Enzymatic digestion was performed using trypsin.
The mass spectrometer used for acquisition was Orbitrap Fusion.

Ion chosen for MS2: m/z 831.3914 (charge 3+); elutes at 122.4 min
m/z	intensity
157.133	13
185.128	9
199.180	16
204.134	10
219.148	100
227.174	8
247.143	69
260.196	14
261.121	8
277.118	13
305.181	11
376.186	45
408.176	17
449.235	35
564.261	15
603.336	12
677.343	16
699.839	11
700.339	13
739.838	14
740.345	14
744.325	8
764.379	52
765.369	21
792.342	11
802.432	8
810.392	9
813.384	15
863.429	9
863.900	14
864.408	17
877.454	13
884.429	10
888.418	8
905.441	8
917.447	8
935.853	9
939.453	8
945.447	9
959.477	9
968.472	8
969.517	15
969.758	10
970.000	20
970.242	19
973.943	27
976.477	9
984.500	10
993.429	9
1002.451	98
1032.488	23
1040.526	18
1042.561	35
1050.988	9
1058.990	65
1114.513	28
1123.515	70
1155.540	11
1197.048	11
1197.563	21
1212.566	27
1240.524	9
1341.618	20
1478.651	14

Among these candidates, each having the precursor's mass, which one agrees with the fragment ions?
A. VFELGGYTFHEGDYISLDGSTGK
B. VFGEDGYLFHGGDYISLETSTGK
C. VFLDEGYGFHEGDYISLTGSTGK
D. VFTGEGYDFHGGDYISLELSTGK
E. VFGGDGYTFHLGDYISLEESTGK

Choice A (VFELGGYTFHEGDYISLDGSTGK). Count the b and y ions that match: 23 for A, 6 for B, 7 for C, 6 for D and 6 for E.

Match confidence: 99%
Annotation: 204.134: y2, 305.181: y3, 449.235: y5, 564.261: y6, 677.343: y7, 764.379: y8, 877.454: y9, 1040.526: y10, 1155.540: y11, 1212.566: y12, 1341.618: y13, 1478.651: y14, 739.838: y14 2+, 813.384: y15 2+, 863.900: y16 2+, 973.943: y18 2+, 1002.451: y19 2+, 1058.990: y20 2+, 1123.515: y21 2+, 1197.048: y22 2+, 247.143: b2, 376.186: b3, 1050.988: b19 2+, 993.429: y19-H2O 2+, 1114.513: y21-H2O 2+, 219.148: a2, 277.118: internal-FE, 740.345: y14 2+ isotope, 864.408: y16 2+ isotope